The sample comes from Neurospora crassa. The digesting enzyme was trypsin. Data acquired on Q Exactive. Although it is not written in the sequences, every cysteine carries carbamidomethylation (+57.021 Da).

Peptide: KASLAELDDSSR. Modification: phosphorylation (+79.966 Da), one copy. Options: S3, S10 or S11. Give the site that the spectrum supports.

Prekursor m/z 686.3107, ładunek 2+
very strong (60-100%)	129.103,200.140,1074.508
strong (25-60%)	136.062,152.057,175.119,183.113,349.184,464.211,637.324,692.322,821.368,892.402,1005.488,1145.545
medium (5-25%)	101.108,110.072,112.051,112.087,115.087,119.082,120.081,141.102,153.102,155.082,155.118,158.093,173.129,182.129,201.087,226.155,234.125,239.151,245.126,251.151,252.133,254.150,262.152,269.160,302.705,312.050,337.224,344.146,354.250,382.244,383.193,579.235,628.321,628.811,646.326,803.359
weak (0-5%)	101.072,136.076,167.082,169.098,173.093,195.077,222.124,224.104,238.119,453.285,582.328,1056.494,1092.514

It is on S3, making the peptide KAS(ph)LAELDDSSR. S3, not S10, is consistent with y(3) at 349.184, y(4) at 464.211 and y(8) at 892.402. Ion evidence (y(3) at 349.184, y(4) at 464.211 and y(8) at 892.402) fits S3, not S11.

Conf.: secure
Peak annotations:
| m/z | ion |
|---|---|
| 200.140 | b(2) |
| 1074.508 | y(10)-H3PO4 |
| 349.184 | y(3) |
| 637.324 | p-H3PO4(2+) |
| 892.402 | y(8) |
| 464.211 | y(4) |
| 175.119 | y(1) |
| 1005.488 | y(9) |
| 183.113 | b(2)-NH3 |
| 821.368 | y(7) |
| 692.322 | y(6) |
| 1145.545 | y(11)-H3PO4 |
| 579.235 | y(5) |
| 269.160 | b(3)-H3PO4 |
| 158.093 | y(1)-NH3 |
| 112.087 | immonium R-NH3 |
| 182.129 | b(2)-H2O |
| 803.359 | y(7)-H2O |
| 101.108 | a(1) |
| 344.146 | LDD internal |
| 382.244 | b(4)-H3PO4 |
| 245.126 | y(2)-NH3 |
| 262.152 | y(2) |
| 201.087 | AE internal |
| 582.328 | b(6)-H3PO4 |
| 173.093 | AE-CO internal |
| 453.285 | b(5)-H3PO4 |